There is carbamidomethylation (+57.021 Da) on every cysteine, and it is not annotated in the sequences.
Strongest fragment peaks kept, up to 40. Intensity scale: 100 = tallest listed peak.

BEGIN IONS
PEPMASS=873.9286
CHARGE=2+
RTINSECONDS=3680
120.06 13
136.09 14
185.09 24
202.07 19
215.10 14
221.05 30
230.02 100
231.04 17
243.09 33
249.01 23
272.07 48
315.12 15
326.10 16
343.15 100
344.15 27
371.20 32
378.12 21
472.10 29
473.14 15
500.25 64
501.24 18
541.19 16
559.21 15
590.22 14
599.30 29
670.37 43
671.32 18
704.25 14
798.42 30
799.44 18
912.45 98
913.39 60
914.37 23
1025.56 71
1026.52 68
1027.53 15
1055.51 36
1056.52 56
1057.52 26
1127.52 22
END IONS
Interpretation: NDLESYLNQAVEVSR[+10.0083]
Confidence: 0.99
Mods: a heavy SILAC label on R15
Formula: C67[13C]6H117N17[15N]4O28
Bond coverage: 13 of 14
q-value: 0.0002
Protein: Multifunctional protein URA2 (URA2, P07259)
Protein positions: 1152-1166
Species: Saccharomyces cerevisiae
Residues the ladder does not order: N1-D2
Peak identities:
136.09: immonium Y
185.09: y1+
202.07: a2+
230.02: b2+
272.07: y2+
315.12: a3+
326.10: b3-NH3+
343.15: b3+
371.20: y3+
472.10: b4+
500.25: y4+
501.24: y4+ M+1
541.19: b5-H2O+
559.21: b5+
599.30: y5+
670.37: y6+
671.32: y6+ M+1
704.25: b6-H2O+
798.42: y7+
799.44: y7+ M+1
912.45: y8+
913.39: y8+ M+1
1025.56: y9+

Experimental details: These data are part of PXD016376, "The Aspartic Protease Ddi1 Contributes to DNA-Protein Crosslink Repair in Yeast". This one is from Saccharomyces cerevisiae. The study asks whether the conserved aspartic protease Ddi1 helps repair DNA-protein crosslinks in budding yeast. Chromatin from yeast lacking WSS1 and DDI1, complemented with either wild-type DDI1 or the protease-dead ddi1-D220A and treated with hydroxyurea, was compared by SILAC proteomics. The sample: material: chromatin fraction. enzyme=trypsin. Instrument: Orbitrap Fusion (fragmentation by HCD). The fragment scans are low resolution (about ±0.5 m/z).